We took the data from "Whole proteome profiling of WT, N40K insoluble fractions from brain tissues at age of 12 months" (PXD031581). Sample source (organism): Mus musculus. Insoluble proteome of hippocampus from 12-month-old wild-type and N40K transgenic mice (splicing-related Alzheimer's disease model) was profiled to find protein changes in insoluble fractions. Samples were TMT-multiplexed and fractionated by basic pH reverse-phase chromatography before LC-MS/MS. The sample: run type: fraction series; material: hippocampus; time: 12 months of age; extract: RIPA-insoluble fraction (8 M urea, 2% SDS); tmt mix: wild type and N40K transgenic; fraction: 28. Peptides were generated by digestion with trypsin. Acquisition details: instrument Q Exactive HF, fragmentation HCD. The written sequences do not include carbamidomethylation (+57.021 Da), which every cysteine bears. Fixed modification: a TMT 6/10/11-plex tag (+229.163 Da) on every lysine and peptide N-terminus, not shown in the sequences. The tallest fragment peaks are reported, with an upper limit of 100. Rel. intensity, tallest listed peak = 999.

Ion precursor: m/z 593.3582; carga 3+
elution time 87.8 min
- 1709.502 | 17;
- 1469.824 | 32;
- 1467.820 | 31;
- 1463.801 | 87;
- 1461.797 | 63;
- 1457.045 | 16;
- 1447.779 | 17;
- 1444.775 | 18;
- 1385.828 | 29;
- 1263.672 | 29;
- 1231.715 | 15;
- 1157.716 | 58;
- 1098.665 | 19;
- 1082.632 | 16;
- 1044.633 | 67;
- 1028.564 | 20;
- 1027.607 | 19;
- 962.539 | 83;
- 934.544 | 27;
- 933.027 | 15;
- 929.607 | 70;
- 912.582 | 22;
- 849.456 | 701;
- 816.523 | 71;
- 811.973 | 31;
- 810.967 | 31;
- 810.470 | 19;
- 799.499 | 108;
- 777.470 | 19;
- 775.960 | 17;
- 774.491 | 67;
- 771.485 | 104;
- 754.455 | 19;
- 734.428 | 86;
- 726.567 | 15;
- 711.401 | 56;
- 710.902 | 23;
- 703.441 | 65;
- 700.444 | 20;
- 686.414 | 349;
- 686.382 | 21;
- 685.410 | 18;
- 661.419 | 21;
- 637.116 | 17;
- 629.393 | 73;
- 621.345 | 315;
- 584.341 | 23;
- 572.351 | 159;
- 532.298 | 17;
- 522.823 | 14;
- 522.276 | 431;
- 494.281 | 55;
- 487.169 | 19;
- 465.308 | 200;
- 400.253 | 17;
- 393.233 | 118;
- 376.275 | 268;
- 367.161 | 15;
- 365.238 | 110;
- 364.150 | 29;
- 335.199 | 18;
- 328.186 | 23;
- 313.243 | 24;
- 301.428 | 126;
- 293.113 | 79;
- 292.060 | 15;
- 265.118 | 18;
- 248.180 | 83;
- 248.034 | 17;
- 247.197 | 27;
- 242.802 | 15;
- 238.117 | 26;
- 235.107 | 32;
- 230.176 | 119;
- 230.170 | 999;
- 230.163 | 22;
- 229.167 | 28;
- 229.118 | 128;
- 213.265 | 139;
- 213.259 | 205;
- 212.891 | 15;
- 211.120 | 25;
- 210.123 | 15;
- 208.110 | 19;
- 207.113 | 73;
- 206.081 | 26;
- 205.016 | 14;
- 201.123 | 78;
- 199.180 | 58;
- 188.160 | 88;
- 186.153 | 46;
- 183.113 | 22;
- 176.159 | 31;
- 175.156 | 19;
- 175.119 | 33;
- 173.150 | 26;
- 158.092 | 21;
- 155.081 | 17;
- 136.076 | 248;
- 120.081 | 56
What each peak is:
  376.275 y1 +K
  703.441 y4 +GNR
  816.523 y5 +L
  929.607 y6 +L
  465.308 y6²⁺
  1044.633 y7 +D
  522.823 y7²⁺
  1157.716 y8 +L
  1385.828 y10 +EV
  393.233 b1 +Y
  522.276 b2 +E
  621.345 b3 +V
  734.428 b4 +L
  849.456 b5 +D
  962.539 b6 +L
  629.393 y3-NH3
  686.414 y4-NH3
  799.499 y5-NH3
  400.253 y5-NH3²⁺
  912.582 y6-NH3
  1027.607 y7-NH3
  365.238 a1
  494.281 a2
  934.544 a6
  201.123 EV-CO internal
  229.118 EV internal
  328.186 VLD internal
  136.076 imm. Y
  230.170 tag ion
Likeliest peptide: YEVLDLLGNRK
ID confidence: secure
Other contenders: nothing close
Elemental formula: C75[13C]8H138N18[15N]2O22; Monoisotopic mass: 1777.0504 Da; Mass error: +1.4 ppm; Intensity explained: 64%; Organism: Mus musculus; Neutral mass: 1777.053 Da; Order taken from the database: G8-R10